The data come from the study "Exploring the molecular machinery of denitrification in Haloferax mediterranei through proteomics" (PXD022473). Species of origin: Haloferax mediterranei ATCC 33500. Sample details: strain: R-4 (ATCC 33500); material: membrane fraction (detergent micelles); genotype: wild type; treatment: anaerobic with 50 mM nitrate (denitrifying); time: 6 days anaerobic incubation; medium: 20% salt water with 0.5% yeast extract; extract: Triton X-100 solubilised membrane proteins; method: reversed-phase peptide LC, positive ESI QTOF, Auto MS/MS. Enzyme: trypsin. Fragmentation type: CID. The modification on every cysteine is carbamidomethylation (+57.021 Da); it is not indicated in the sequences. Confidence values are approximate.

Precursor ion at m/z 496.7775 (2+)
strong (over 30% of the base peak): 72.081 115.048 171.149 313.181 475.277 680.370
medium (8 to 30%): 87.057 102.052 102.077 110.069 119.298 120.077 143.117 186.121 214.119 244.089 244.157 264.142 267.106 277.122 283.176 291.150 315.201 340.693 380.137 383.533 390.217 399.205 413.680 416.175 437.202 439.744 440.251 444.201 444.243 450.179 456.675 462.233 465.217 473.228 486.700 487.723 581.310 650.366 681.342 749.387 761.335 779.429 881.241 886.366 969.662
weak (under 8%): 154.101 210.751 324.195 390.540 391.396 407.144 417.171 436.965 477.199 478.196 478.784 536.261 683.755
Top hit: [+43.0058]-AVVVHEAPK
Chance of being right: 80%
Alternatives: something else (20%)
Measured neutral mass: 991.540 Da
Explained peaks: 315.20 (y3) | 444.24 (y4) | 581.31 (y5) | 291.15 (y5++) | 680.37 (y6) | 340.69 (y6++) | 779.43 (y7) | 390.22 (y7++) | 115.05 (b1) | 214.12 (b2) | 313.18 (b3) | 749.39 (b7) | 186.12 (a2) | 72.08 (immonium V) | 110.07 (immonium H)